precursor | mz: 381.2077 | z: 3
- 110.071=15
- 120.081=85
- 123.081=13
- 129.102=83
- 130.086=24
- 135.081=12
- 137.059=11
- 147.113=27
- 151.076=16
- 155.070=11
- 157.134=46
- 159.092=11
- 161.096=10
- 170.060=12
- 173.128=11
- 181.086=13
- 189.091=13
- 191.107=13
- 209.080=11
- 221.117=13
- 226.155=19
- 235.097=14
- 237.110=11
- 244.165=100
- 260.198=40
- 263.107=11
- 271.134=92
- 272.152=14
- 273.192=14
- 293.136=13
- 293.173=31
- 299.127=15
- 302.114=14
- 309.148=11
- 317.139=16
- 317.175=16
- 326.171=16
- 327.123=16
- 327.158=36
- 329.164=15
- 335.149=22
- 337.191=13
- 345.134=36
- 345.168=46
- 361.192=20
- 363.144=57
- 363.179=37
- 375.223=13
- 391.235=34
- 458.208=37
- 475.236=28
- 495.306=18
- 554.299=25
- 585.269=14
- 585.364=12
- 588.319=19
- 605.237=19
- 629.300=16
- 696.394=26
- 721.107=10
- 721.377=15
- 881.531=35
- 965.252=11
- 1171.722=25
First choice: KTMNIYFPK
Probability: 0.99
Other contenders: none close
PTMs: none; Chemical formula: C54H84N12O13S; Monoisotopic mass: 1140.6002 Da; Precursor mass error: +1.0 ppm; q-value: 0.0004; Protein's organism: Homo sapiens; Measured neutral mass: 1140.601 Da
Matched peaks:
  244.17 y2
  120.08 Imm-F
  129.10 y1-H2O
  458.21 b4-NH3
  391.24 y3
  475.24 b4
  147.11 y1
  554.30 y4
  130.09 y1-NH3
  361.19 b3
  588.32 b5
  226.16 y2-H2O

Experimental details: Sample: Homo sapiens. These peptides were analyzed without prior protease digestion. Mass spectrometer used: Orbitrap Ascend.